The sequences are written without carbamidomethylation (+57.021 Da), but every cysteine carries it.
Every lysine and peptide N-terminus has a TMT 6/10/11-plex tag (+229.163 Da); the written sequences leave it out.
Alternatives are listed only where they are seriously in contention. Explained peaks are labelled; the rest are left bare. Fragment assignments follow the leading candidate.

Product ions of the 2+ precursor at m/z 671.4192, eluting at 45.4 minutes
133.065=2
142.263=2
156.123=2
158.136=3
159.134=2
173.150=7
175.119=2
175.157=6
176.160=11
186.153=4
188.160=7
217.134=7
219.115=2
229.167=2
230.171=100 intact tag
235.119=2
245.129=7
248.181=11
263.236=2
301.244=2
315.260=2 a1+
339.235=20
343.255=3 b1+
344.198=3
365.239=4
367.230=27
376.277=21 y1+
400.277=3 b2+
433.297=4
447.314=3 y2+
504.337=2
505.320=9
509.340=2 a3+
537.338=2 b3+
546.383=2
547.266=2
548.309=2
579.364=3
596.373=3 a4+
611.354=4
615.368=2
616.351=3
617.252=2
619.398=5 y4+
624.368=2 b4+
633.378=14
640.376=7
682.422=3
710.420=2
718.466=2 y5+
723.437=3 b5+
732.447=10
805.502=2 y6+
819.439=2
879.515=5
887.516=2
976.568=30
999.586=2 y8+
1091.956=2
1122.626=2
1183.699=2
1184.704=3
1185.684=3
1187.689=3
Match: LGHSVTAAK
How sure: 0.90
Chemical formula: C54[13C]8H106N14[15N]2O16
Precursor mass error: +4.2 ppm
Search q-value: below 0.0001
From protein: Sideroflexin-3 (Sfxn3, Q91V61)
Location: 214-222
Organism: Mus musculus
Precursor neutral mass: 1340.824 Da

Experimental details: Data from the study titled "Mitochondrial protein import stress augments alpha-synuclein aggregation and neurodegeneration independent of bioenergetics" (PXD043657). This sample is of Mus musculus origin. Recorded for this sample: material: spinal cord, Triton X-100 insoluble fraction; extract: 0.5% Triton X-100 insoluble fraction. The peptides come from proteins digested with trypsin. The instrument used was Orbitrap Fusion Lumos.